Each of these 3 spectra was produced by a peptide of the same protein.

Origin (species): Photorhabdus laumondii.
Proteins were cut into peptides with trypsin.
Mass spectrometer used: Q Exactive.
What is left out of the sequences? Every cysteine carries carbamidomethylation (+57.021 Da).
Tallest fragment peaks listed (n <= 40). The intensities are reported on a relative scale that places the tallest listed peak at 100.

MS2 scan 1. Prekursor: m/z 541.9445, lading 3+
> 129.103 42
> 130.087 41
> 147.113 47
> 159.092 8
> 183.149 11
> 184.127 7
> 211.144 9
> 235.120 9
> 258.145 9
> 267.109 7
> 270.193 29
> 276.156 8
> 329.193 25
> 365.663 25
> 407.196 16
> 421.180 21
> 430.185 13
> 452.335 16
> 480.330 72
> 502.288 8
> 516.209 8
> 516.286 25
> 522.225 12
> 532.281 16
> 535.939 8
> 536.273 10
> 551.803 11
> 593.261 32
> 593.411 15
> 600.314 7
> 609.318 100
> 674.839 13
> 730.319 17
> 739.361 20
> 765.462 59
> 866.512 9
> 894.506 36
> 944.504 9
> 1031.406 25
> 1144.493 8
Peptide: RIPIIGDEHADMEK
Match probability: 0.99
Runners-up: -
What each peak is: 129.103 y1-18; 130.087 y1-17; 147.113 y1; 183.149 int IP-28; 184.127 b3^2; 211.144 int IP; 258.145 y2-18; 267.109 int EH; 270.193 b2; 276.156 y2; 365.663 y6^2; 407.196 y3; 421.180 y7-18^2; 430.185 y7^2; 452.335 a4; 480.330 b4; 516.209 y9^2; 516.286 b9^2; 522.225 y4; 535.939 prec-18^3; 536.273 prec-17^3; 551.803 b10^2; 593.261 y5; 593.411 b5; 600.314 b11-18^2; 609.318 b11^2; 674.839 b12^2; 730.319 y6; 739.361 b13^2; 765.462 b7; 866.512 a8; 894.506 b8; 1031.406 y9; 1144.493 y10

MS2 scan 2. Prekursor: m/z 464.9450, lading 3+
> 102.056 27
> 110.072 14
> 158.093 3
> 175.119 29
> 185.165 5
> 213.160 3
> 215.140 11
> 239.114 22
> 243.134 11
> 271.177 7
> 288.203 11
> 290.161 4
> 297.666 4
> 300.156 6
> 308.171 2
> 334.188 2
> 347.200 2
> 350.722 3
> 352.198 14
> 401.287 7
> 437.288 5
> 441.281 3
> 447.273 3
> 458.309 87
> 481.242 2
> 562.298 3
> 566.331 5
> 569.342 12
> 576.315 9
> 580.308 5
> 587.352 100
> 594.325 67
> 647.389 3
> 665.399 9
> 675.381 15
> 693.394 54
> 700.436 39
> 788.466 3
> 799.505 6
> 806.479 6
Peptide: HTLIEVLEGLLR
Match probability: 0.99
Runners-up: -
What each peak is: 102.056 imm E; 110.072 imm H; 158.093 y1-17; 175.119 y1; 185.165 int VL-28; 213.160 int VL; 215.140 int TL; 239.114 b2; 243.134 int IE; 271.177 y2-17; 288.203 y2; 297.666 b5^2; 300.156 int LEG; 334.188 b3-18; 347.200 b6^2; 350.722 y6^2; 352.198 b3; 401.287 y3; 441.281 y4-17; 447.273 b4-18; 458.309 y4; 566.331 a5; 569.342 y5-18; 576.315 b5-18; 587.352 y5; 594.325 b5; 665.399 a6; 675.381 b6-18; 693.394 b6; 700.436 y6; 788.466 b7-18; 799.505 y7; 806.479 b7

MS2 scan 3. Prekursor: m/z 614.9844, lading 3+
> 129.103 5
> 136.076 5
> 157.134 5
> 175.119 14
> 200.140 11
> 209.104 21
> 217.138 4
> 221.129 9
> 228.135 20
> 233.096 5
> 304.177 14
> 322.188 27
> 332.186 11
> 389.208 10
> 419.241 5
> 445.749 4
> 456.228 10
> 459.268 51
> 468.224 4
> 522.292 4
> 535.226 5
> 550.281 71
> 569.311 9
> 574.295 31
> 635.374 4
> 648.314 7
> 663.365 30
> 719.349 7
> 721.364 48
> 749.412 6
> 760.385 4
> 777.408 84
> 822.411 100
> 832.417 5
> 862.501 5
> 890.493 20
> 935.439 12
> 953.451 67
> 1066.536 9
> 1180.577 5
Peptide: HALPMINIMTFDGNIR
Match probability: 0.99
Runners-up: -
What each peak is: 175.119 y1; 200.140 int IN-28; 209.104 b2; 228.135 int IN; 233.096 int MT; 304.177 b3-18; 322.188 b3; 332.186 b6^2; 389.208 b7^2; 419.241 b4; 445.749 b8^2; 456.228 int PMIN; 459.268 y4; 468.224 y8-18^2; 522.292 a5; 550.281 b5; 569.311 int PMINI; 574.295 y5; 635.374 a6; 663.365 b6; 721.364 y6; 749.412 a7; 760.385 b7-17; 777.408 b7; 822.411 y7; 862.501 a8; 890.493 b8; 935.439 y8-18; 953.451 y8; 1066.536 y9; 1180.577 y10

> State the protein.
Valine--tRNA ligase (valS, Q7MZ25).

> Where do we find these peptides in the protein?
RIPIIGDEHADMEK (272-285), HALPMINIMTFDGNIR (307-322), HTLIEVLEGLLR (751-762).

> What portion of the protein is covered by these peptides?
The covered part amounts to 42 of 965 residues (4%).